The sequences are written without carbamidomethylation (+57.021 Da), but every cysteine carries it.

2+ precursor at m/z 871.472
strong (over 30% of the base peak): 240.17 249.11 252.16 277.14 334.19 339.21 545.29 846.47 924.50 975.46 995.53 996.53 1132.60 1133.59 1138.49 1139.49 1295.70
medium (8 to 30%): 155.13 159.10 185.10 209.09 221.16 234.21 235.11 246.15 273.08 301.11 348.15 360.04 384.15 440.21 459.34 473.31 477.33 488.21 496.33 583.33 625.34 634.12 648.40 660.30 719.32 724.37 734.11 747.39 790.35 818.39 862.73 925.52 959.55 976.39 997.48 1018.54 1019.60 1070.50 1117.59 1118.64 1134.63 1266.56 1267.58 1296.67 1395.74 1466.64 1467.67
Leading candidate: YGLIYHASLVGQTSPK(+8)
Assignment confidence: 99%
Next best: none in contention
Calculated mass: 1740.9290 Da | Matched intensity: 45% | Residues the ladder does not order: Y1-G2, S8-L9, G11-Q12
Peak labels: 155.13 [y1] | 252.16 [y2] | 339.21 [y3] | 440.21 [y4] | 625.34 [y6] | 724.37 [y7] | 924.50 [y9] | 995.53 [y10] | 1132.60 [y11] | 1295.70 [y12] | 648.40 [y12 2+] | 221.16 [b2] | 334.19 [b3] | 747.39 [b6] | 818.39 [b7] | 1018.54 [b9] | 1117.59 [b10] | 234.21 [y2-H2O] | 719.32 [a6] | 790.35 [a7 or y15 2+] | 862.73 [p-H2O 2+] | 925.52 [y9 isotope] | 996.53 [y10 isotope] | 1019.60 [b9 isotope] | 1118.64 [b10 isotope] | 1133.59 [y11 isotope] | 1296.67 [y12 isotope]

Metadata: Taxon: Homo sapiens. Tandem mass spectra were obtained on Orbitrap Fusion. Fragment masses are of low resolution, good to about 0.5 m/z.